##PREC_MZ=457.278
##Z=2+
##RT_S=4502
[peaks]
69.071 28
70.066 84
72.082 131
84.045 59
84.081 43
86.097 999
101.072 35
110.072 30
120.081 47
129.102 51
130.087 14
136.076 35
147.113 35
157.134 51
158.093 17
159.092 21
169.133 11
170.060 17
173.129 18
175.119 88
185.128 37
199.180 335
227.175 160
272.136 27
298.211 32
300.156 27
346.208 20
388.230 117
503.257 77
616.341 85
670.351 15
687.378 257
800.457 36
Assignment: ILALDVNR, 99%
Modifications: none | Chemical formula: C40H72N12O12 | Calculated monoisotopic mass: 912.5393 Da | Intensity explained: 82% | Bonds covered: 6 of 7 | Protein match: O-methyltransferase SOMT-9 (SOMT-9, C6SVC4) | Measured neutral mass: 912.541 Da
Peak annotations:
72.082 Imm-V
86.097 Imm-L/I
157.134 int(LA-CO)
158.093 y1-NH3
175.119 y1
185.128 int(LA)
199.180 a2
227.175 b2
272.136 y2-NH3
298.211 b3
300.156 int(ALD)
388.230 y3
503.257 y4
616.341 y5
670.351 y6-NH3
687.378 y6
800.457 y7

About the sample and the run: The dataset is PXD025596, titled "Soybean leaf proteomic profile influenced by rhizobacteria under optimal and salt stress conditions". Species of origin: Glycine max. Sample conditions: material: leaf; setting: growth chamber, vermiculite; time: 28 days after planting. The protein sample was treated with trypsin for digestion. Mass spectrometer: Q Exactive HF.